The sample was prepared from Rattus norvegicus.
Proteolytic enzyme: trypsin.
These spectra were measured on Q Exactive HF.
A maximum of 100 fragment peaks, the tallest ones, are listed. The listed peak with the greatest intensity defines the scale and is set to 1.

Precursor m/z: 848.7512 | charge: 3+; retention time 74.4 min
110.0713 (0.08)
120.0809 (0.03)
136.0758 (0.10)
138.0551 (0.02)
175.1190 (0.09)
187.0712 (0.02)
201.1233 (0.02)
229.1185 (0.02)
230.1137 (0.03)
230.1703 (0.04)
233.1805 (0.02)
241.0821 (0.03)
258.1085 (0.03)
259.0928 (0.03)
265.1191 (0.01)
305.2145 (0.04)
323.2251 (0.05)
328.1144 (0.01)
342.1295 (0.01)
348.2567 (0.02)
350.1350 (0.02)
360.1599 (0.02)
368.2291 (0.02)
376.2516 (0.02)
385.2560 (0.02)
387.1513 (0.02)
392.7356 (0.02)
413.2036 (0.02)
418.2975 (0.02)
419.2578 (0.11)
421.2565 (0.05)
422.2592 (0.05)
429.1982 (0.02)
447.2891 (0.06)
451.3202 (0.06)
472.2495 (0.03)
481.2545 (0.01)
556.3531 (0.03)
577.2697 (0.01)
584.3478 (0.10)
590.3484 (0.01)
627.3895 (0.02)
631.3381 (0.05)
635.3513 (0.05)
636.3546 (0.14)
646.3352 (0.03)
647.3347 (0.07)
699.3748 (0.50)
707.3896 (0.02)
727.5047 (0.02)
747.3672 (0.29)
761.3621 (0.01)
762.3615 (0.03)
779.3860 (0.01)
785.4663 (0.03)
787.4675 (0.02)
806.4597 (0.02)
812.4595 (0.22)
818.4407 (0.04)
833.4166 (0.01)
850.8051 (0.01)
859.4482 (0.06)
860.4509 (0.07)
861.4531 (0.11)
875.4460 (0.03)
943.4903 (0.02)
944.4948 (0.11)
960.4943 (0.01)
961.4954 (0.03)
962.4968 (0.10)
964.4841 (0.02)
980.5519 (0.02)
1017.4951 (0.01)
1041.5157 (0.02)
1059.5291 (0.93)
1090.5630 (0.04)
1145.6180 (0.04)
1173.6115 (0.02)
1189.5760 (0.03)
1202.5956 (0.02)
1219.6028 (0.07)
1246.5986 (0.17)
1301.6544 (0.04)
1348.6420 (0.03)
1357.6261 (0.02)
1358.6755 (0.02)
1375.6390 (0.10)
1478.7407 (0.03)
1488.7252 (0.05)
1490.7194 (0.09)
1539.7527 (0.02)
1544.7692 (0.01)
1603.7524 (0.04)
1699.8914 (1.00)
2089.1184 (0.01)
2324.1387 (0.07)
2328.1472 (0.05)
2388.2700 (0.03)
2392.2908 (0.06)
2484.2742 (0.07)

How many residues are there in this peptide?
Its length is 20 residues.

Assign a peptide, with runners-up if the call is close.
(tmtpro)-AAHDLMDIEGEPSLDC(cam)TPIR
Confidence: 0.99

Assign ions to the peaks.
175.1190: y1+ +R
385.2560: y3+ +PI
646.3352: y5+ +C(cam)T
761.3621: y6+ +D
376.2516: b1+ +(tmtpro)-A
447.2891: b2+ +A
584.3478: b3+ +H
699.3748: b4+ +D
812.4595: b5+ +L
472.2495: b6++ +M
368.2291: y3-NH3+
348.2567: a1+
556.3531: a3+
110.0713: imm. H
305.2145: tag ion

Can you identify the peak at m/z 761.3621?
What appears at m/z 761.3621 is y6+, namely the last 6 residues (DCTPIR), charge 1+.

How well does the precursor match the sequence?
From the calculated m/z, 848.7513, an error of -0.1 ppm follows.

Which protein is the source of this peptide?
Microtubule-actin cross-linking factor 1 (Macf1, D3ZHV2), residues 1997 to 2016.

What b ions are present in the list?
b1, b2, b3, b4, b5 and b6.